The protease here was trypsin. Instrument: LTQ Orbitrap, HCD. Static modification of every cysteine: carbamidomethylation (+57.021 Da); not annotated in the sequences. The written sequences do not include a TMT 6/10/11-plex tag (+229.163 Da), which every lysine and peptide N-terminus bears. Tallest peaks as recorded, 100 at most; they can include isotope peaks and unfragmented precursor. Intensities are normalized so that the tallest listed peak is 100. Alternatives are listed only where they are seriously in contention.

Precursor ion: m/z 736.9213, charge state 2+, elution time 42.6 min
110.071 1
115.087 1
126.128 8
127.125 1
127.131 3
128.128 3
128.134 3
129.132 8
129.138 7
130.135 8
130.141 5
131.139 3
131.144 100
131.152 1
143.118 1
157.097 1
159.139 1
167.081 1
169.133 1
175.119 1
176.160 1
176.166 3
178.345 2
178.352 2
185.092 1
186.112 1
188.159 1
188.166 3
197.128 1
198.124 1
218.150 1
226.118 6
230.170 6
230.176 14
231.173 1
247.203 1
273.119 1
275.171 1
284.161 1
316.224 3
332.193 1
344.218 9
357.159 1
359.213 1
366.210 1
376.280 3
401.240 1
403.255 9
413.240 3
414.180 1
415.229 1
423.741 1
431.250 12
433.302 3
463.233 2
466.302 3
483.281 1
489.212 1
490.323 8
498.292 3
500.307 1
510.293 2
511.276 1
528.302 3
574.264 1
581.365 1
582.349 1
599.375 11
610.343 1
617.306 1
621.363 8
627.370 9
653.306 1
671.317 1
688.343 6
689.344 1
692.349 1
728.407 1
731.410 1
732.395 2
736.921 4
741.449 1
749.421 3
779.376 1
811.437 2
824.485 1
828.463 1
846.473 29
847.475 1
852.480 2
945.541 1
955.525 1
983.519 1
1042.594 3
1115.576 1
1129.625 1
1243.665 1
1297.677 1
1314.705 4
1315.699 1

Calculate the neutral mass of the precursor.
By the relation M = (m/z − 1.00728) × 2, M is 1471.828 Da.

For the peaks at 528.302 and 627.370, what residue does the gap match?
Observed difference: 99.068. Matching residue: valine (V). Residue mass: 99.068.

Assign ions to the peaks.
y1 +K = 376.280; y2 +G = 433.302; y3 +G = 490.323; y4 +M = 621.363; y5 +Q = 749.421; y6 +P = 846.473; y6(2+) = 423.741; y7 +V = 945.541; y8 +P = 1042.594; y9 +S = 1129.625; b1 +N = 344.218; b2 +S = 431.250; b3 +P = 528.302; b4 +V = 627.370; b6 +PQ = 852.480; b7 +M = 983.519; y5-NH3 = 732.395; y6-NH3(2+) = 415.229; b2-H2O = 413.240; b3-H2O = 510.293; b3-NH3 = 511.276; b4-NH3 = 610.343; a1 = 316.224; a2 = 403.255; a3 = 500.307; a4 = 599.375; a6 = 824.485; a7 = 955.525; prec-NH3(2+) = 728.407; prec(2+) = 736.921; int SP-CO = 157.097; int SP-H2O = 167.081; int PV-CO = 169.133; int SP = 185.092; int PV = 197.128; int PQ-CO = 198.124; int PQ = 226.118; int SPV = 284.161; int PQM = 357.159; int PQMG = 414.180; cleaved tag = 230.170; tag reporter = 126.128; tag reporter = 127.125; tag reporter = 127.131; tag reporter = 128.128; tag reporter = 128.134; tag reporter = 129.132; tag reporter = 129.138; tag reporter = 130.135; tag reporter = 130.141; tag reporter = 131.139; tag reporter = 131.144; cleaved tag+i = 231.173; y6+i = 847.475

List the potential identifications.
NSPVPQMGGK (90%)

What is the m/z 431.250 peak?
Peak at m/z 431.250, assigned b2: the first 2 residues (NS), charge 1+.

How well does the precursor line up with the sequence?
The expected m/z is 736.9184, making the error +3.9 ppm.

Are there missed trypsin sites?
No missed cleavages.